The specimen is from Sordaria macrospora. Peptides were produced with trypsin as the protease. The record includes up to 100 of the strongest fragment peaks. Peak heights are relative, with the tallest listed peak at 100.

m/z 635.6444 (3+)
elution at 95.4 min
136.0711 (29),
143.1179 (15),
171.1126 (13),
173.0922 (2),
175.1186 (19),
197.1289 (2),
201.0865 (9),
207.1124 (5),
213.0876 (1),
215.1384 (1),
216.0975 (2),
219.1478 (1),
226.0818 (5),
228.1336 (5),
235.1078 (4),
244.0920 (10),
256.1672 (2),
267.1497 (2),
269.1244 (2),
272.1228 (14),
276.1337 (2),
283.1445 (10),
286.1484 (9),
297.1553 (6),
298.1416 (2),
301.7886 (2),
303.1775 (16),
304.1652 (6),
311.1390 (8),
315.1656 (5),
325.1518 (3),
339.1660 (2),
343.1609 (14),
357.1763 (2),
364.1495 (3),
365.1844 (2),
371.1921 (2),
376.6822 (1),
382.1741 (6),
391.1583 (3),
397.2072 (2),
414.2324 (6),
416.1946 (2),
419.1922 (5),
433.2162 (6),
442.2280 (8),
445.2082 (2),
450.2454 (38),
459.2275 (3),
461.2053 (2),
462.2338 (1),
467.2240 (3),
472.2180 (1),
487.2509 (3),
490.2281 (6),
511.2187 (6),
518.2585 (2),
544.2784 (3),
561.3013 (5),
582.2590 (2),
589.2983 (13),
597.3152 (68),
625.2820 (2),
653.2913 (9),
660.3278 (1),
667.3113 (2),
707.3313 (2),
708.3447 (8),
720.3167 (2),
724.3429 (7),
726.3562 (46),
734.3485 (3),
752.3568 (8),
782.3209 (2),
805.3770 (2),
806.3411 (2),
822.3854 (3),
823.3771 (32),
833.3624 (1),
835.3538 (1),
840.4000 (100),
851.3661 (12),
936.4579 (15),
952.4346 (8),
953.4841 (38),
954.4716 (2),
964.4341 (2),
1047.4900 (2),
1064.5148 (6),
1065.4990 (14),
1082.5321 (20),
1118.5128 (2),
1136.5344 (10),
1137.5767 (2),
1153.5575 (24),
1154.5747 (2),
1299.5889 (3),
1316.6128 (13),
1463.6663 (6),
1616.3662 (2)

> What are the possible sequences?
VADGVFYAELNEFFQR (very high)

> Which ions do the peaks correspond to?
| m/z | ion |
|---|---|
| 175.1186 | y1 |
| 303.1775 | y2 |
| 450.2454 | y3 |
| 597.3152 | y4 |
| 726.3562 | y5 |
| 840.4000 | y6 |
| 953.4841 | y7 |
| 1082.5321 | y8 |
| 1153.5575 | y9 |
| 1316.6128 | y10 |
| 171.1126 | b2 |
| 343.1609 | b4 |
| 442.2280 | b5 |
| 589.2983 | b6 |
| 752.3568 | b7 |
| 952.4346 | b9 |
| 286.1484 | y2-NH3 |
| 433.2162 | y3-NH3 |
| 708.3447 | y5-H2O |
| 822.3854 | y6-H2O |
| 823.3771 | y6-NH3 |
| 936.4579 | y7-NH3 |
| 1064.5148 | y8-H2O |
| 1065.4990 | y8-NH3 |
| 1136.5344 | y9-NH3 |
| 1299.5889 | y10-NH3 |
| 325.1518 | b4-H2O |
| 734.3485 | b7-H2O |
| 143.1179 | a2 |
| 315.1656 | a4 |
| 414.2324 | a5 |
| 561.3013 | a6 |
| 173.0922 | internal AE-CO |
| 201.0865 | internal AE |
| 207.1124 | internal YA-CO |
| 216.0975 | internal NE-CO |
| 226.0818 | internal NE-H2O |
| 228.1336 | internal LN |
| 235.1078 | internal YA |
| 244.0920 | internal NE |
| 272.1228 | internal DGV |
| 276.1337 | internal FQ |
| 283.1445 | internal FY-CO |
| 304.1652 | internal GVF |
| 311.1390 | internal FY |
| 339.1660 | internal ELN-H2O |
| 357.1763 | internal ELN |
| 364.1495 | internal YAE |
| 382.1741 | internal FYA |
| 391.1583 | internal NEF |
| 419.1922 | internal DGVF |
| 511.2187 | internal FYAE |

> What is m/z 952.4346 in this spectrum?
m/z 952.4346: b9, the first 9 residues (VADGVFYAE), charge 1+.